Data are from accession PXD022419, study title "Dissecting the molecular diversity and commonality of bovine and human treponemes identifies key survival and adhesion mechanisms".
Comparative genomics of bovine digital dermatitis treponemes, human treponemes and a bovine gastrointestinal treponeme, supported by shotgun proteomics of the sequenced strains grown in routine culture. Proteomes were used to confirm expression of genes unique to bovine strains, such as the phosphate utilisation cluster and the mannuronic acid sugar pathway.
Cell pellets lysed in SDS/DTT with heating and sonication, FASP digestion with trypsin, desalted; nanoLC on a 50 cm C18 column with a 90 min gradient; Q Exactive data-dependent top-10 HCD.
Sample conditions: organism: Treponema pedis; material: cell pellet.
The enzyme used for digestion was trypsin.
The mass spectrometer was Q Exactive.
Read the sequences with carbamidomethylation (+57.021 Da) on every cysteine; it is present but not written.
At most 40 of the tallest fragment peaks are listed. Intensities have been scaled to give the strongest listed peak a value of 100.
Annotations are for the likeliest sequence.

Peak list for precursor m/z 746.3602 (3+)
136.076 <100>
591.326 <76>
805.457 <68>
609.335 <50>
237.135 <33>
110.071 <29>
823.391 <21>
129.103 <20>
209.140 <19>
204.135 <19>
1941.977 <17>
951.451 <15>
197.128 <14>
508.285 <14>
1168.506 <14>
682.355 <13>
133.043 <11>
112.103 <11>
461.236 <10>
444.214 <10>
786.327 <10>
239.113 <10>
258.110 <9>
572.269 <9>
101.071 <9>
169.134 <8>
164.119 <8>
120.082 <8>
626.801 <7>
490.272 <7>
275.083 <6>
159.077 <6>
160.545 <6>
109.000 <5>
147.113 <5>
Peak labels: [(101.071, "immonium Q"), (110.071, "immonium H"), (120.082, "immonium F"), (129.103, "y1-H2O+"), (133.043, "immonium C(cam)"), (136.076, "immonium Y"), (147.113, "y1+"), (159.077, "internal GT"), (169.134, "internal PV-CO"), (197.128, "internal PV"), (204.135, "y2+"), (209.140, "a2+"), (237.135, "b2+"), (258.110, "internal QE"), (275.083, "internal GCG"), (444.214, "y4-NH3+"), (461.236, "y4+"), (490.272, "b5-H2O+"), (508.285, "b5+"), (572.269, "y5-NH3+"), (591.326, "b6-H2O+"), (609.335, "b6+"), (805.457, "b8+"), (823.391, "y7+"), (951.451, "y9+"), (1168.506, "y11+")]
Call: HVGTLTPVYTGCGASFQQEGK (prob. 99%)
Modified residues: only the fixed ones | Calculated monoisotopic mass: 2236.0583 Da | Explained intensity: 87% | Bond coverage: 10 of 20 | Protein match: Glutamate mutase (mutL2, S5ZZA6) | Location: 363-383 | Precursor neutral mass: 2236.059 Da